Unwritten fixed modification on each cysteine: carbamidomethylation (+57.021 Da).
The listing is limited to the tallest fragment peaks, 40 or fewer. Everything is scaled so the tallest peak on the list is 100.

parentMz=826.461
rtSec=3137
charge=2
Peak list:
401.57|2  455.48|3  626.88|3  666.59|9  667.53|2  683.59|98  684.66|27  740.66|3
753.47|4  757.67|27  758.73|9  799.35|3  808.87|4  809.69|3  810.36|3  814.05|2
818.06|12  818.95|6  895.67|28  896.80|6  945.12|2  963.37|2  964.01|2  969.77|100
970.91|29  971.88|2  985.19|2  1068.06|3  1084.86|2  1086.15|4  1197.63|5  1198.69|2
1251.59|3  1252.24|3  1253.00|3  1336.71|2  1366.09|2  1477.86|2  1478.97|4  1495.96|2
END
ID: NALRIDPDNLEILR
Estimated confidence: probable, 90%
PTMs: none
Chemical formula: C71H122N22O23
Calculated mass: 1650.9053 Da
Bonds covered: 5 of 13
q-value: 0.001
Observed mass: 1650.907 Da
Stretches of unproven order: N1-R4, P7-D8, N9-E11, I12-R14
Assigned peaks: 401.57 = y3, 757.67 = y6, 969.77 = y8, 1084.86 = y9, 455.48 = b4, 683.59 = b6, 895.67 = b8, 740.66 = y6-NH3, 666.59 = b6-NH3, 667.53 = b6-NH3 isotope, 684.66 = b6 isotope, 758.73 = y6 isotope, 896.80 = b8 isotope, 970.91 = y8 isotope

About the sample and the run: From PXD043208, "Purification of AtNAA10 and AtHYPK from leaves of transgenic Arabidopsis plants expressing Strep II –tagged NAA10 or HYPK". Species of origin: Arabidopsis thaliana. Sample details: material: leaf; time: 6 weeks after germination; medium: soil, short-day; extract: Strep-Tactin XT affinity pull-down eluate. Digestion of the proteins employed trypsin. Instrument and fragmentation method: Q Exactive HF, CID. Fragment m/z values are accurate only to about 0.5.